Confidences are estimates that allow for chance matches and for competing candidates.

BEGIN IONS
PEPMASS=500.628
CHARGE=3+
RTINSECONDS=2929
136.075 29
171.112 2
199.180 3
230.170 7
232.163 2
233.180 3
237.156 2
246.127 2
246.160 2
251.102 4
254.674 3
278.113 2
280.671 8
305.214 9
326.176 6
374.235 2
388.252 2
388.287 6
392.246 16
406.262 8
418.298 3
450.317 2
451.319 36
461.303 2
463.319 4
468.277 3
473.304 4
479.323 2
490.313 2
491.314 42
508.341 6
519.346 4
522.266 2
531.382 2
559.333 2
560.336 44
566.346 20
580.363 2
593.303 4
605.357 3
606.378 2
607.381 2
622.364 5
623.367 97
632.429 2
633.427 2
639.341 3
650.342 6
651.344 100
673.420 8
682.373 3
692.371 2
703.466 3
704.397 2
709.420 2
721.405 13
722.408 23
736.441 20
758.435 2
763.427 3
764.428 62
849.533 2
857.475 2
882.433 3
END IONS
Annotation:
y1: 451.319
y2: 566.346
y3: 623.367
y5: 849.533
b1: 392.246
b2: 491.314
b3: 651.344
b4: 764.428
y3-H2O: 605.357
b2-H2O: 473.304
a2: 463.319
int. IG: 171.112
whole tag: 305.214
Candidate peptides:
#1 [TMTpro]-SVC[Carbamidomethyl]LIGDK[TMTpro] - almost certain
Modified residues: a TMTpro tag on the N-terminus, carbamidomethylation on C3 and a TMTpro tag on K8; Bond coverage: 7 of 7; Organism: Homo sapiens; Neutral mass: 1498.862 Da; Order not shown by the fragments: none

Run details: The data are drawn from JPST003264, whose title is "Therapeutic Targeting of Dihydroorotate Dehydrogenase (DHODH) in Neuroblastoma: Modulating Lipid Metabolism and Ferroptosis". This sample is of Homo sapiens origin. The study tests whether the multi-kinase inhibitor Regorafenib acts through DHODH inhibition in neuroblastoma. Proteomes of SK-N-BE(2)C cells treated with Regorafenib or DMSO were compared with DHODH shRNA knockdown and LacZ control cells, three biological replicates each. All samples were multiplexed in one TMTpro 18-plex set and fractionated. The sample: strain: SK-N-BE(2)C; material: cells; medium: DMEM with 10% fetal bovine serum; mixed conditions: Regorafenib vs DMSO vehicle, DHODH shRNA knockdown vs LacZ control; fraction: fraction 7. For digestion, trypsin was used. The fragmentation method was HCD, and the measurements were made on Orbitrap Fusion Lumos.